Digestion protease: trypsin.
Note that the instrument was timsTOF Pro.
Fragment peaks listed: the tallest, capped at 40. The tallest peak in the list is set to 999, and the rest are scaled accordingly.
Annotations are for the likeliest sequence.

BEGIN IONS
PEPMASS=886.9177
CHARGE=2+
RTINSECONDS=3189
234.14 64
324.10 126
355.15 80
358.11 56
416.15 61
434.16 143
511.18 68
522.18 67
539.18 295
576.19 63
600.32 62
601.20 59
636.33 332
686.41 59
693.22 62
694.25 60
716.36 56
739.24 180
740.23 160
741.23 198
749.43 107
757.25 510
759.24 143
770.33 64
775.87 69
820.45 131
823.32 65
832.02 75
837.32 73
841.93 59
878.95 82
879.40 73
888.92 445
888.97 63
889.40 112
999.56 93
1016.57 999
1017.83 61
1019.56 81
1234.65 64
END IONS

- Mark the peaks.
  234.14 is y2 | 636.33 is y6 | 749.43 is y7 | 820.45 is y8 | 1016.57 is y10 | 1234.65 is y11 | 324.10 is b2 | 539.18 is b4 | 757.25 is b5 | 716.36 is y13-H2O++ | 739.24 is b5-H2O | 740.23 is b5-NH3 | 416.15 is int NTW[Dioxidation]-H2O | 434.16 is int NTW[Dioxidation]

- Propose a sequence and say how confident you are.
  YC[Carbamidomethyl]NTW[Dioxidation]PVAISMLASK (fairly confident)